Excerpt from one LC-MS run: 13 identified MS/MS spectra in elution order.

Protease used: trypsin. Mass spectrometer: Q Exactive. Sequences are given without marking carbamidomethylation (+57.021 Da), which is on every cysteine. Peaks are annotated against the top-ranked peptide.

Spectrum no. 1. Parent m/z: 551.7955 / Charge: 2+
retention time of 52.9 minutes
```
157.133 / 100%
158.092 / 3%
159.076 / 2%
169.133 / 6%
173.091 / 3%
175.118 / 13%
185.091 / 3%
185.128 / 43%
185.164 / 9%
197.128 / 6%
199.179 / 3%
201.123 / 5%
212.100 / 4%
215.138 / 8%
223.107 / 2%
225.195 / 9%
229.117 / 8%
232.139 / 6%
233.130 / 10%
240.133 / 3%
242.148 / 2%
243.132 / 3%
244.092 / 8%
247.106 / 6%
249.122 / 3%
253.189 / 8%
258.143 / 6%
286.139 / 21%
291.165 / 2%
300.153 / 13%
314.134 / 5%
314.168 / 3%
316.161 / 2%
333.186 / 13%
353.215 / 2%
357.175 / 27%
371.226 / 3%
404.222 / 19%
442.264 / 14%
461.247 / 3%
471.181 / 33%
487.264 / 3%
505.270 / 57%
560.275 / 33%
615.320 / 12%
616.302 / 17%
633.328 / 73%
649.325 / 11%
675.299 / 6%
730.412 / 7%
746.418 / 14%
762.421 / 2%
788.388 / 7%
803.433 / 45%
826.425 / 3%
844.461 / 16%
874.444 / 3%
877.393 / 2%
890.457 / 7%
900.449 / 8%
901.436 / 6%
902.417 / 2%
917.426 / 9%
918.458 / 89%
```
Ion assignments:
ion	m/z
y1	175.118
y2	232.139
y3	333.186
y4	404.222
y5	505.270
y6	633.328
y7	746.418
y8	803.433
y9	918.458
b2	185.128
b3	300.153
b4	357.175
y1-NH3	158.092
y3-NH3	316.161
y5-H2O	487.264
y6-H2O	615.320
y6-NH3	616.302
y9-H2O	900.449
y9-NH3	901.436
a2	157.133
internal TG	159.076
internal TA	173.091
internal LD-CO	201.123
internal LD	229.117
internal LQ	242.148
internal LDG	286.139
Proposed peptide: ALDGLQTATGR (very high, 99%)
Chemical formula: C45H79N15O17
Precursor error: -1.3 ppm
Bonds covered: 9 of 10
Residues the ladder does not order: A1-L2

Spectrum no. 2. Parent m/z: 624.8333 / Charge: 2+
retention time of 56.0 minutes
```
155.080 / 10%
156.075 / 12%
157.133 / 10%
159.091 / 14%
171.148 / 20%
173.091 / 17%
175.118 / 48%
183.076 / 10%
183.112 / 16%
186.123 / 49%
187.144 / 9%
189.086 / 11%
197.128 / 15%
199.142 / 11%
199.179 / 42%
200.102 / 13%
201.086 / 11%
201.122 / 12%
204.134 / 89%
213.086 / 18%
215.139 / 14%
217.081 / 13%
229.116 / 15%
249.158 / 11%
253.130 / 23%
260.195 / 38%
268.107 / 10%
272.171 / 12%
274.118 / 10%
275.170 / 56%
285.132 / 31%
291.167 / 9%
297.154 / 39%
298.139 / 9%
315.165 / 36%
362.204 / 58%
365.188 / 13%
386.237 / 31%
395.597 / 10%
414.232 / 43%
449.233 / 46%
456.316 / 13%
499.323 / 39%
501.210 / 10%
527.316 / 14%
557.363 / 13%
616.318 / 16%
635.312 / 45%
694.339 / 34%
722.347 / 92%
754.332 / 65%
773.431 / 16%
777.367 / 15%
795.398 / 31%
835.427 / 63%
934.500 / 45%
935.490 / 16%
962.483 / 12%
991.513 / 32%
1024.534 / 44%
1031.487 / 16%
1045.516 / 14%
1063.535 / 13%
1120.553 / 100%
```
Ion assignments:
ion	m/z
y2	204.134
y3	275.170
y4	362.204
y5	449.233
y6	635.312
y7	722.347
y8	835.427
y9	934.500
y10	1063.535
y11	1120.553
b2	186.123
b3	315.165
b4	414.232
b5	527.316
b10	1045.516
b3-H2O	297.154
b3-NH3	298.139
a4	386.237
a5	499.323
parent-NH3^2	616.318
internal IS-H2O	183.112
internal IS	201.122
internal EV	229.116
internal SW	274.118
immonium W	159.091
Proposed peptide: KGEVISWSSAGK (very high, 99%)
Chemical formula: C55H89N15O18
Precursor error: +0.8 ppm
Bonds covered: 10 of 11
Residues the ladder does not order: G11-K12

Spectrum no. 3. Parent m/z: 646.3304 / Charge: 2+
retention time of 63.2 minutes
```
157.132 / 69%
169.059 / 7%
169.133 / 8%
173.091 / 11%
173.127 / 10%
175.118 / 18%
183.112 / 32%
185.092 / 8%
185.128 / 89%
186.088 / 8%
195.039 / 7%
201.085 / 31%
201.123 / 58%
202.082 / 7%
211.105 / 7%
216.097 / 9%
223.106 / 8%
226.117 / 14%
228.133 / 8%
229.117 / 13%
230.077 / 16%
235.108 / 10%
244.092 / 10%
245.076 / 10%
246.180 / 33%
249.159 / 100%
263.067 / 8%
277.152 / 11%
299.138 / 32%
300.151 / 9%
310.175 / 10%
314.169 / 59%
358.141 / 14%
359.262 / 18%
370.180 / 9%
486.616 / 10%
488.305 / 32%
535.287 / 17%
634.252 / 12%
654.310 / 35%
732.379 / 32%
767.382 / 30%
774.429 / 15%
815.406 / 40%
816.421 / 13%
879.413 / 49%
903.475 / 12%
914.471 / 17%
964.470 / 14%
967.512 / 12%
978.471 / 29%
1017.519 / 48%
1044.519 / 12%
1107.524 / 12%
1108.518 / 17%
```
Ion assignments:
ion	m/z
y2	246.180
y3	359.262
y4	488.305
y6	732.379
y7	879.413
y8	978.471
y9	1107.524
b2	185.128
b3	314.169
y7-CH4SO	815.406
a2	157.132
internal AEV	300.151
y9 M+1	1108.518
Proposed peptide: LAEVM[Oxidation]DEEIVK (high, 90%)
Chemical formula: C55H94N12O21S
Precursor error: +6.6 ppm
Bonds covered: 7 of 10
Residues the ladder does not order: L1-A2, D6-E7, V10-K11

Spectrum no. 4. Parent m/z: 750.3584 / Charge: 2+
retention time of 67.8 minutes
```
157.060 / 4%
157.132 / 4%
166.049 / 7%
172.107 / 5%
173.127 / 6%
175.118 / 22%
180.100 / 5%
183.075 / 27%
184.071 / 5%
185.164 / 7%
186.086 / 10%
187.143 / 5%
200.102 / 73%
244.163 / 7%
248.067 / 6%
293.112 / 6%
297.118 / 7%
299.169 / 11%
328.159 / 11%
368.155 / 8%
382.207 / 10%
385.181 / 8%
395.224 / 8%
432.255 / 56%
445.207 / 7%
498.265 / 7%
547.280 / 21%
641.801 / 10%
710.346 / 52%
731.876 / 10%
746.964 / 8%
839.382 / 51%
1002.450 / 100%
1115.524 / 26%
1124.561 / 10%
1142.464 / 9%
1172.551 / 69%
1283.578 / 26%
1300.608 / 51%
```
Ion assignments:
ion	m/z
y1	175.118
y4	432.255
y5	547.280
y6	710.346
y7	839.382
y8	1002.450
y9	1115.524
y10	1172.551
y11	1300.608
b2	200.102
b3	328.159
b4	385.181
b5	498.265
y11-NH3	1283.578
y11-H2O^2	641.801
b2-NH3	183.075
b4-NH3	368.155
a2	172.107
internal QG	186.086
internal YE	293.112
internal QGL	299.169
Proposed peptide: AQQGLYEYDAVSR (very high, 99%)
Chemical formula: C65H98N18O23
Precursor error: -2.0 ppm
Bonds covered: 9 of 12
Residues the ladder does not order: A1-Q2, A10-S12

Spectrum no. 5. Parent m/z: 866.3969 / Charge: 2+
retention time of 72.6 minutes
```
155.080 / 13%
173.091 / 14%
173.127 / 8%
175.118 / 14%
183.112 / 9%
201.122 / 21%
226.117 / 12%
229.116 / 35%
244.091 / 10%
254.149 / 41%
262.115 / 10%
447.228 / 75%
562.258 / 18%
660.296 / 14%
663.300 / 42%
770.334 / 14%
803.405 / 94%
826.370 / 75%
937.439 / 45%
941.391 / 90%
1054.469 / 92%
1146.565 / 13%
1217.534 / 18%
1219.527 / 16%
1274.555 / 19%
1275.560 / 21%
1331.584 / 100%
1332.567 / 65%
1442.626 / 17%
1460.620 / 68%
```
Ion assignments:
ion	m/z
y1	175.118
y4	447.228
y5	562.258
y6	663.300
y7	826.370
y8	941.391
y9	1054.469
y10	1217.534
y11	1274.555
y12	1331.584
y13	1460.620
b2	173.091
b2-H2O	155.080
b3-H2O	254.149
b7-H2O	660.296
internal TV-CO	173.127
internal TV-H2O	183.112
internal TV	201.122
internal VE	229.116
internal EGG	244.091
y11 M+1	1275.560
Proposed peptide: ATVEGGYLDYTDGQSR (very high, 99%)
Chemical formula: C73H110N20O29
Precursor error: +2.6 ppm
Bonds covered: 12 of 15
Residues the ladder does not order: A1-T2, G13-S15

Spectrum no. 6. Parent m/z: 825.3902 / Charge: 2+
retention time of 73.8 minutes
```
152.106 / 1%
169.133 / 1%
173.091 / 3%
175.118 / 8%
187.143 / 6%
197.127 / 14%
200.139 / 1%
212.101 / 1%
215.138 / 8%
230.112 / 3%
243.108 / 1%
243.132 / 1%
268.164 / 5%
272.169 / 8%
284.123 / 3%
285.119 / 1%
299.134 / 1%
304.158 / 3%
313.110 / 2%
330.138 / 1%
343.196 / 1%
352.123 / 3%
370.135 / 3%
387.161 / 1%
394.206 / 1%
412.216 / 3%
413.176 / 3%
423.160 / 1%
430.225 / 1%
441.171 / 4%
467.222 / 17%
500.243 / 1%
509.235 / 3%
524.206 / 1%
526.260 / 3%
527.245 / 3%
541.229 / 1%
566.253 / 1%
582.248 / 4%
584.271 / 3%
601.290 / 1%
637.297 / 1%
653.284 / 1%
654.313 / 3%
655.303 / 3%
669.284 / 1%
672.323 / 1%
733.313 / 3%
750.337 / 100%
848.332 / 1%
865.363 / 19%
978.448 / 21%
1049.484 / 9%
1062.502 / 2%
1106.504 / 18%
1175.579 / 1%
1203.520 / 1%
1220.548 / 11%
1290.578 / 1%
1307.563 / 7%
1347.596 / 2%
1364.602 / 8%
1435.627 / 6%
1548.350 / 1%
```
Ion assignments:
ion	m/z
y1	175.118
y2	304.158
y3	467.222
y4	582.248
y5	653.284
y6	750.337
y7	865.363
y8	978.448
y9	1049.484
y10	1106.504
y11	1220.548
y13	1364.602
y14	1435.627
b2	215.138
b4	343.196
b5	430.225
b7	601.290
b8	672.323
y6-NH3	733.313
y7-NH3	848.332
y11-NH3	1203.520
b2-H2O	197.127
b3-H2O	268.164
b5-H2O	412.216
b6-H2O	526.260
b6-NH3	527.245
b8-H2O	654.313
b8-NH3	655.303
a2	187.143
internal TA	173.091
internal TAG-H2O	212.101
internal TAG	230.112
internal NGA	243.108
internal DPA	284.123
internal AGSN	330.138
Proposed peptide: LTAGSNGALDPADYER (very high, 99%)
Chemical formula: C69H108N20O27
Precursor error: -2.1 ppm
Bonds covered: 14 of 15
Residues the ladder does not order: L1-T2

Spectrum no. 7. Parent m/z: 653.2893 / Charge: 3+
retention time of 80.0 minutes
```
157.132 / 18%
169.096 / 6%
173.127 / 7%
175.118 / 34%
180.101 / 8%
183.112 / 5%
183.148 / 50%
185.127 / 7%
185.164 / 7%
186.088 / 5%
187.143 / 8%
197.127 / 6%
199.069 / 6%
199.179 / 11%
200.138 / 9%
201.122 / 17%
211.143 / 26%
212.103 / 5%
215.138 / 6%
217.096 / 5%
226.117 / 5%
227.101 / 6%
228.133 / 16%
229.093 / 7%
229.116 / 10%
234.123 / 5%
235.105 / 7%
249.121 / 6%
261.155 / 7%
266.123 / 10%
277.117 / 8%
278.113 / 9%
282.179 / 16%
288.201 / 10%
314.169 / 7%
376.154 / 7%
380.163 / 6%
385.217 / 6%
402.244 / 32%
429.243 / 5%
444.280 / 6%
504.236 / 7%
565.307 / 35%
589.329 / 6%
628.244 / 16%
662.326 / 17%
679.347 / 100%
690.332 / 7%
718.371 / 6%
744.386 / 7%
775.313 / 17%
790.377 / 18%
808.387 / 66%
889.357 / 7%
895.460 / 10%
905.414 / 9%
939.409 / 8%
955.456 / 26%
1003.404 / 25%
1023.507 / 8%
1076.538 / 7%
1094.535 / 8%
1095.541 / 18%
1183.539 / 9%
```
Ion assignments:
ion	m/z
y1	175.118
y2	288.201
y3	402.244
y4	565.307
y5	679.347
y6	808.387
y7	955.456
y10	1183.539
b3	266.123
b4	380.163
b6	628.244
b7	775.313
b9	889.357
b10	1003.404
y3-NH3	385.217
y5-NH3	662.326
y6-H2O	790.377
internal NI-CO	200.138
internal NI	228.133
internal GGN	229.093
internal TF	249.121
internal FE	277.117
internal NY	278.113
Proposed peptide: GAHNM[Oxidation]TFGGNFENYNIR (very high, 99%)
Chemical formula: C84H120N26O27S
Precursor error: -3.9 ppm
Bonds covered: 12 of 16
Residues the ladder does not order: G1-H3, M5-T6

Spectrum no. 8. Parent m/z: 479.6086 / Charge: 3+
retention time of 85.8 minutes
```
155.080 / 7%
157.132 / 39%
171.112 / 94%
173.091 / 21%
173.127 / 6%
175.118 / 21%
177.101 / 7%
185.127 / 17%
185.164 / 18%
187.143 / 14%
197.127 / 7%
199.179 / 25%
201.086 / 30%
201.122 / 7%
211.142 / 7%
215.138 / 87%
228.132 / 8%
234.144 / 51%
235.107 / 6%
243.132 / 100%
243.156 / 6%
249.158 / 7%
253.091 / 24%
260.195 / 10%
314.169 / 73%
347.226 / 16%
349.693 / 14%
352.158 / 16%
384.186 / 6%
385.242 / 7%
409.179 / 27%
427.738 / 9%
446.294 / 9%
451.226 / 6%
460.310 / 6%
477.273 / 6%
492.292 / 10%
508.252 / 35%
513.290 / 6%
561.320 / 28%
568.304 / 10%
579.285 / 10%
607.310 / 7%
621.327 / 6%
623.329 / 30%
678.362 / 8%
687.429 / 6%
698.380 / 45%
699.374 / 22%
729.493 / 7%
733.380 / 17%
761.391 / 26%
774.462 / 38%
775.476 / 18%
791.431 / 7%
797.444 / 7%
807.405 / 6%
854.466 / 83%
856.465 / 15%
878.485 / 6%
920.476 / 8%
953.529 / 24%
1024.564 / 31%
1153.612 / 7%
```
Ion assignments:
ion	m/z
y2	234.144
y3	347.226
y4	446.294
y5	561.320
y6	698.380
y6^2	349.693
y7	797.444
y8	854.466
y8^2	427.738
y9	953.529
y9^2	477.273
y10	1024.564
y11	1153.612
b2	171.112
y4-NH3^2	215.138
y11-H2O^2	568.304
internal AVG	228.132
internal LEA	314.169
internal VHD	352.158
internal GVHD	409.179
internal VHDV	451.226
Proposed peptide: AVLEAVGVHDVLSK (very high, 99%)
Chemical formula: C64H109N17O20
Precursor error: +0.3 ppm
Bonds covered: 11 of 13
Residues the ladder does not order: A1-V2, S13-K14

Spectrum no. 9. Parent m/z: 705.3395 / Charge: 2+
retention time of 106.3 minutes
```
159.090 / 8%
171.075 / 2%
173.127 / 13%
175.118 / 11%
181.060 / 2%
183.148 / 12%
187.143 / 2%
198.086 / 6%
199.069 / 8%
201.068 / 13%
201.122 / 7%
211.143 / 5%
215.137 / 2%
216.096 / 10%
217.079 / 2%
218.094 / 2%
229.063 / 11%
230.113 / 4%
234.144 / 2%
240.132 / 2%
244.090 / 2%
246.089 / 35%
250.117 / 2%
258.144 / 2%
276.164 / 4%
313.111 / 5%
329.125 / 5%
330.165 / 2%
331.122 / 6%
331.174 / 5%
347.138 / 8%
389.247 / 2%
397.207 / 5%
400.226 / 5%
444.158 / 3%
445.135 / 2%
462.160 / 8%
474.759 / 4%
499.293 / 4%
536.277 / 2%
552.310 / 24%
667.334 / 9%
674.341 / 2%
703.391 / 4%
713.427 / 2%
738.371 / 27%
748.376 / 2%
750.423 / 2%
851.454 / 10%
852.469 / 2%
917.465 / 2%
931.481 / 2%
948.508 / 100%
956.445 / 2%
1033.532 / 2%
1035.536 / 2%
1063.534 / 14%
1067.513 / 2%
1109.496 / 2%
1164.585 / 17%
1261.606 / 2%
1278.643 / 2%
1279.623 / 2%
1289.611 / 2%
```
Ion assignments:
ion	m/z
y1	175.118
y2	276.164
y3	389.247
y4	552.310
y5	667.334
y6	738.371
y7	851.454
y8	948.508
y8^2	474.759
y9	1063.534
y10	1164.585
b2	246.089
b3	347.138
b4	462.160
y8-NH3	931.481
y11-NH3	1261.606
b2-NH3	229.063
b3-H2O	329.125
b4-H2O	444.158
b4-NH3	445.135
a2	218.094
internal PI-CO	183.148
internal LT-CO	187.143
internal NT-H2O	198.086
internal TD-H2O	199.069
internal PI	211.143
internal LT	215.137
internal NT	216.096
internal TD	217.079
internal NTD-H2O	313.111
internal NTD	331.122
internal DPIA	397.207
Proposed peptide: MNTDPIADYLTR (very high, 99%)
Chemical formula: C60H96N16O21S
Precursor error: -0.9 ppm
Bonds covered: 10 of 11
Residues the ladder does not order: M1-N2

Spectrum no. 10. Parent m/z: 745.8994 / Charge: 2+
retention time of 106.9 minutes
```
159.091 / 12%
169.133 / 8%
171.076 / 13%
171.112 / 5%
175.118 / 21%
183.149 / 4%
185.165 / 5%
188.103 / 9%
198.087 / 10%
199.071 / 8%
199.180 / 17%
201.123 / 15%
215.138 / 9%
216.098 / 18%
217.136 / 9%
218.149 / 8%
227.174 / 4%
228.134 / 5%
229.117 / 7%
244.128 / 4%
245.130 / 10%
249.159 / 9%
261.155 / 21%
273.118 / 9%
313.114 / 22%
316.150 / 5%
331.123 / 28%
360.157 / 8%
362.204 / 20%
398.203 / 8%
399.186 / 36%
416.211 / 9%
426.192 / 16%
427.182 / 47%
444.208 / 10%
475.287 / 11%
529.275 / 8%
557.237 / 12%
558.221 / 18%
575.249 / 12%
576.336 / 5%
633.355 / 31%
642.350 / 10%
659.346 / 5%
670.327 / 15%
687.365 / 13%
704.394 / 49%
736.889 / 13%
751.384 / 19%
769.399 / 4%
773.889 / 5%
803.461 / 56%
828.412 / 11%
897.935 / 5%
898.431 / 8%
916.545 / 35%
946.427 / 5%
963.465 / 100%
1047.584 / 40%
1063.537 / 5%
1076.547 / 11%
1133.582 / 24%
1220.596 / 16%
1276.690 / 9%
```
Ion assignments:
ion	m/z
y2	261.155
y3	362.204
y4	475.287
y5	576.336
y6	633.355
y7	704.394
y8	803.461
y9	916.545
y10	1047.584
b2	216.098
b3	331.123
b4	444.208
b5	575.249
y2-NH3	244.128
y7-NH3	687.365
b2-H2O	198.087
b2-NH3	199.071
b3-H2O	313.114
b4-NH3	427.182
b5-H2O	557.237
b5-NH3	558.221
b6-H2O	670.327
b9-NH3	898.431
a2	188.103
a4	416.211
parent-H2O^2	736.889
internal VA	171.112
internal DI-CO	201.123
internal TL	215.138
internal IM-CO	217.136
internal VAG	228.134
internal DI	229.117
internal IM	245.130
internal SDI	316.150
internal DIM	360.157
Proposed peptide: QSDIMIVAGTLTNK (very high, 98%)
Chemical formula: C63H111N17O22S
Precursor error: +2.2 ppm
Bonds covered: 11 of 13
Residues the ladder does not order: Q1-S2, N13-K14

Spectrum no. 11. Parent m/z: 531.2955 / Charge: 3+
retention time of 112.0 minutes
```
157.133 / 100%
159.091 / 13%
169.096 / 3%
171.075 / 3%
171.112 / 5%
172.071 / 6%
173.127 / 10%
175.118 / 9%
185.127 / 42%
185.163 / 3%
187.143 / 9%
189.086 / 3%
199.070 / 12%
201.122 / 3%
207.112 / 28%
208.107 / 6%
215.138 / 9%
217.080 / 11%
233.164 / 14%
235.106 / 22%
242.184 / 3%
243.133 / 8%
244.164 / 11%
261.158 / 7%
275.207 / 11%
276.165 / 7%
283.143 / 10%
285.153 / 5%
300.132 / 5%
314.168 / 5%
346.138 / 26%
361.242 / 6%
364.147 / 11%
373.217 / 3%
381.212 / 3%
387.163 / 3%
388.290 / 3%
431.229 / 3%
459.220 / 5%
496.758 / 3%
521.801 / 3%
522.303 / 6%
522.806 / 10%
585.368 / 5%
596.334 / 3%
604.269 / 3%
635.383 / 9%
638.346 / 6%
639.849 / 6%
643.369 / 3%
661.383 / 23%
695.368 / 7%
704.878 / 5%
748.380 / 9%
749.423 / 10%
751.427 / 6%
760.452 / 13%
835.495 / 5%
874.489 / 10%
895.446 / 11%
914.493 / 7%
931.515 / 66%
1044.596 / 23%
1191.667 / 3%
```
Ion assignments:
ion	m/z
y2	275.207
y3	388.290
y6	661.383
y7	760.452
y8	874.489
y9	931.515
y10	1044.596
y10^2	522.806
y11	1191.667
y11^2	596.334
y12^2	639.849
b2	185.127
b3	314.168
y6-H2O	643.369
y9-NH3	914.493
y13-H2O^2	695.368
a2	157.133
internal LG	171.112
internal GN	172.071
internal SL-CO	173.127
internal ES-CO	189.086
internal ES-H2O	199.070
internal SL	201.122
internal SF-CO	207.112
internal LE-CO	215.138
internal ES	217.080
internal FL-CO	233.164
internal SF	235.106
internal LK	242.184
internal LE	243.133
internal FL	261.158
internal LGN	285.153
internal ESF-H2O	346.138
internal ESF	364.147
Proposed peptide: ALESFLGNVEGSLKK (very high, 99%)
Chemical formula: C71H118N18O23
Precursor error: +1.8 ppm
Bonds covered: 10 of 14
Residues the ladder does not order: A1-L2, E10-S12

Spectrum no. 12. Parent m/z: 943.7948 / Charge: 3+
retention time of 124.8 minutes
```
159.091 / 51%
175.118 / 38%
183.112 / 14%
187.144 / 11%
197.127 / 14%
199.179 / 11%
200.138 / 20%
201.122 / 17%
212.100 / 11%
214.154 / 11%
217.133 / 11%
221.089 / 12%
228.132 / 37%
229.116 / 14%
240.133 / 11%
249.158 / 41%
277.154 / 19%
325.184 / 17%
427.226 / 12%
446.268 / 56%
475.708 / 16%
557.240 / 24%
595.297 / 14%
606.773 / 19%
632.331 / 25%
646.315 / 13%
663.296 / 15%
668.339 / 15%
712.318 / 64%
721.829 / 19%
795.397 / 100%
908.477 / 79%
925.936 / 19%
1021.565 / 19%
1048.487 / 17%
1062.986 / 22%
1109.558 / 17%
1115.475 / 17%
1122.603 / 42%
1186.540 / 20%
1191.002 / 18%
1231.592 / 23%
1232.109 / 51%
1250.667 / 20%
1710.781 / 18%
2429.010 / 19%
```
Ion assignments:
ion	m/z
y1	175.118
y4	446.268
y6	632.331
y7	795.397
y8	908.477
y9	1021.565
y10	1122.603
y11	1250.667
y22^2	1231.592
b2	221.089
Proposed peptide: YGFPPSQAAHTCYVQTLLYADAVTR (high, 90%)
Chemical formula: C128H189N33O38S
Precursor error: +1.2 ppm
Bonds covered: 10 of 24
Residues the ladder does not order: Y1-G2, P4-V14, A20-D21, A22-T24

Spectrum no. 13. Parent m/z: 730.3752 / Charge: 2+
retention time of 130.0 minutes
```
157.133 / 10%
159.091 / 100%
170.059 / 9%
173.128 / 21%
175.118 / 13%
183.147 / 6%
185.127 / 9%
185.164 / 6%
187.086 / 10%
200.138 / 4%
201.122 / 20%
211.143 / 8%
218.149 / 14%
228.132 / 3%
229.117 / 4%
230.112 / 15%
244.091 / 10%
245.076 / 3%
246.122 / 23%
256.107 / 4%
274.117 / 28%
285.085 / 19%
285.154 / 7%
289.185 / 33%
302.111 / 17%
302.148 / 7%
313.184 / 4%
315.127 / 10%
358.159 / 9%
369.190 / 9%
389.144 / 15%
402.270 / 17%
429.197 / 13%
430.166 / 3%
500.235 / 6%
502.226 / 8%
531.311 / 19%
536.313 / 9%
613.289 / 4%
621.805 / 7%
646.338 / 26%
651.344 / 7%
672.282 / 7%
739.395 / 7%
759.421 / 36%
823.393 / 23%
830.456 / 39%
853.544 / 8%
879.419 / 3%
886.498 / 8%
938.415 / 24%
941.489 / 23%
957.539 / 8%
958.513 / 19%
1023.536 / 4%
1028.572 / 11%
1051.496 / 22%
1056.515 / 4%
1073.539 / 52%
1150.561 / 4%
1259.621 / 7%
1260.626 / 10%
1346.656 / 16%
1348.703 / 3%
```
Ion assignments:
ion	m/z
y2	218.149
y3	289.185
y4	402.270
y5	531.311
y6	646.338
y7	759.421
y8	830.456
y9	958.513
y10	1073.539
y11	1259.621
y12	1346.656
b2	201.122
b4	502.226
y2-H2O	200.138
y9-NH3	941.489
y10-NH3	1056.515
y11-NH3^2	621.805
b3-H2O	369.190
a2	173.128
internal AL-CO	157.133
internal AL	185.127
internal LD	229.117
internal DQ	244.091
internal DE	245.076
internal SW-CO	246.122
internal SW-H2O	256.107
internal SW	274.117
internal WD	302.111
internal QAL	313.184
internal DQA	315.127
internal LDE	358.159
internal SWD	389.144
internal ALDE	429.197
immonium W	159.091
y11 M+1	1260.626
Proposed peptide: ISWDQALDEIAAK (very high, 99%)
Chemical formula: C65H102N16O22
Precursor error: +0.3 ppm
Bonds covered: 11 of 12
Residues the ladder does not order: A12-K13